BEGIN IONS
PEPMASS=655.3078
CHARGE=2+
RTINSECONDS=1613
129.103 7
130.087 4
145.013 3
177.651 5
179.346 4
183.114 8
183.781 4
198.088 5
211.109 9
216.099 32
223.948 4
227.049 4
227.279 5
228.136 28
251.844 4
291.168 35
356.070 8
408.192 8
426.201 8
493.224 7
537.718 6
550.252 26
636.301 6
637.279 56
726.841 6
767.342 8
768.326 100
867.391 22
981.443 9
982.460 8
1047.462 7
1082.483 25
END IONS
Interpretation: LNTNVMSGSN[+0.9840]GSK
Confidence in the match: 0.99
Next best: none found
Calculated monoisotopic mass: 1308.5980 Da
Mass error: +2.3 ppm
Matched intensity: 79%
Source protein: ADP-ribose pyrophosphatase, mitochondrial (NUDT9, Q9BW91)
Protein positions: 46-58
Measured neutral mass: 1308.601 Da
Residues the ladder does not order: L1-N2, S9-N10, G11-K13
Labelled peaks:
y1-H2O 129.10
y1-NH3 130.09
internal NT-H2O 198.09
b2-NH3 211.11
internal NT 216.10
b2 228.14
y3 291.17
b4-NH3 426.20
y5 493.22
y6 550.25
y7 637.28
y8 768.33
y9 867.39
y10 981.44
y11 1082.48

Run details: Origin (species): Homo sapiens. MS/MS fragmentation: HCD.